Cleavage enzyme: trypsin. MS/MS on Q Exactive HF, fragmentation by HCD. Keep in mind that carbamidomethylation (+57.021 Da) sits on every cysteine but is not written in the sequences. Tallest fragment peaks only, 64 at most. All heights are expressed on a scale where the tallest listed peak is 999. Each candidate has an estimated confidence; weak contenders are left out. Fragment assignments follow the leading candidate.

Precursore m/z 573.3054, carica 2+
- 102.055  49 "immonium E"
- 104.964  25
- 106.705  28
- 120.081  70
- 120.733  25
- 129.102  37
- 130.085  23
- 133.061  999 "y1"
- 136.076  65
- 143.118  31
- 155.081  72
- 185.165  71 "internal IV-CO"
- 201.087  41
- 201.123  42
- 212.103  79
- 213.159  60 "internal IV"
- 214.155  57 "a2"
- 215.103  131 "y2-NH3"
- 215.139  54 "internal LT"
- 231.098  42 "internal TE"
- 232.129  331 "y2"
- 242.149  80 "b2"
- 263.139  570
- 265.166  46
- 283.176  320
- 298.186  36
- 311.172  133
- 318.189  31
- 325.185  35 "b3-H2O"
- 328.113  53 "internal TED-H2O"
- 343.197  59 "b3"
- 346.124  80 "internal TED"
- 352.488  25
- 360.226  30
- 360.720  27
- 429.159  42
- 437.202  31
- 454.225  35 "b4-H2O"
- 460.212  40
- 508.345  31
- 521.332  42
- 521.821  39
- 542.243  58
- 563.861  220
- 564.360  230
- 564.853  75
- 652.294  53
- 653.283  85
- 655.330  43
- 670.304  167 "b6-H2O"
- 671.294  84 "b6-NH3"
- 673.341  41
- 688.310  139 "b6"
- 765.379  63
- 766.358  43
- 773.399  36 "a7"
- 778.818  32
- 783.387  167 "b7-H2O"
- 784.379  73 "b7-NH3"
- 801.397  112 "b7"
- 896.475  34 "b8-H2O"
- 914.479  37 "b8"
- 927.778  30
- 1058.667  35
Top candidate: QLTEDTIIVN
Assignment confidence: 99%
Mods: none
Elemental formula: C49H84N12O19
Mass error: -1.2 ppm
Backbone bonds with an ion: 6 of 9
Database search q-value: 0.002
Neutral mass: 1144.596 Da
Order not shown by the fragments: Q1-L2, E4-T6